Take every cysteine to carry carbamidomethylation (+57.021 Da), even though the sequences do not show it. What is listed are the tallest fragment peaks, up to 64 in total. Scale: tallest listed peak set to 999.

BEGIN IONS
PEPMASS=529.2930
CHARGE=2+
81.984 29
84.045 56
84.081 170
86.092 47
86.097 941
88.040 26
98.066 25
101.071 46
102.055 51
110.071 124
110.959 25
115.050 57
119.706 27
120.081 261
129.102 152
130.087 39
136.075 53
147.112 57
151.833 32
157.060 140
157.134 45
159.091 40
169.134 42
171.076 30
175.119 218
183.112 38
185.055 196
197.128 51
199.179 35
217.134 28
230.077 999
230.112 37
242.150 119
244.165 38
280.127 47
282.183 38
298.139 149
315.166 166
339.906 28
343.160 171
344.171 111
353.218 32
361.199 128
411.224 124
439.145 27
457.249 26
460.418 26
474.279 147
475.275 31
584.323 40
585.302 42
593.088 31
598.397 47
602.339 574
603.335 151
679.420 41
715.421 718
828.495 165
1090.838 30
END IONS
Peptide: NN(deam)IIQIWR (prob. 65%); or N(deam)NIIQIWR (prob. 30%)
Too few site-determining ions to place the modification firmly.
Measured neutral mass: 1056.571 Da
Ions assigned, assuming the first: Imm-Q-NH3 84.05, Imm-L/I 86.10, Imm-Q 101.07, Imm-W 159.09, y1+ 175.12, b2+ 230.08, internal IQ 242.15, a3+ 315.17, b3+ 343.16, y2-NH3+ 344.17, y2+ 361.20, y3-NH3+ 457.25, y3+ 474.28, y3+ 13C 475.28, y4-H2O+ 584.32, y4-NH3+ 585.30, y4+ 602.34, y4+ 13C 603.34, y5+ 715.42, y6+ 828.50

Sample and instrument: The origin of the sample is Xenopus tropicalis. The instrument used was LTQ Orbitrap Elite.